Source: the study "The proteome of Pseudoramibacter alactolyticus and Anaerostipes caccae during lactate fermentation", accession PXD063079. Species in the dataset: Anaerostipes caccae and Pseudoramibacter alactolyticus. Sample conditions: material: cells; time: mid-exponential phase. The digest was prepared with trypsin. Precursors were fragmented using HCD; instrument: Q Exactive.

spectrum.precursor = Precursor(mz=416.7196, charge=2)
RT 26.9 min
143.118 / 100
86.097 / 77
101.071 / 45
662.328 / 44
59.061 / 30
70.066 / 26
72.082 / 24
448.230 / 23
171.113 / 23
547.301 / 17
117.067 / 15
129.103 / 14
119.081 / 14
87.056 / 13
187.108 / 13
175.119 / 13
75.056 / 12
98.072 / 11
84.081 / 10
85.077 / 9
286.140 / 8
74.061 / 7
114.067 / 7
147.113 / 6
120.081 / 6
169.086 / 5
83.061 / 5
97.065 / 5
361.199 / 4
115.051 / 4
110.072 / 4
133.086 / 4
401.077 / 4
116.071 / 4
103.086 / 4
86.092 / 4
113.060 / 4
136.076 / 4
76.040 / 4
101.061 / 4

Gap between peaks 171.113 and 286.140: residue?
The difference is 115.027, which corresponds to aspartate (D), residue mass 115.027.

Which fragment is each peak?
175.119 = y1 +R; 361.199 = y2 +W; 448.230 = y3 +S; 547.301 = y4 +V; 662.328 = y5 +D; 171.113 = b2 +GL; 286.140 = b3 +D; 143.118 = a2; 187.108 = VS internal; 72.082 = immonium V; 86.097 = immonium L/I

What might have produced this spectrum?
1. GLDVSWR, 0.99

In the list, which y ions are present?
y1, y2, y3, y4 and y5.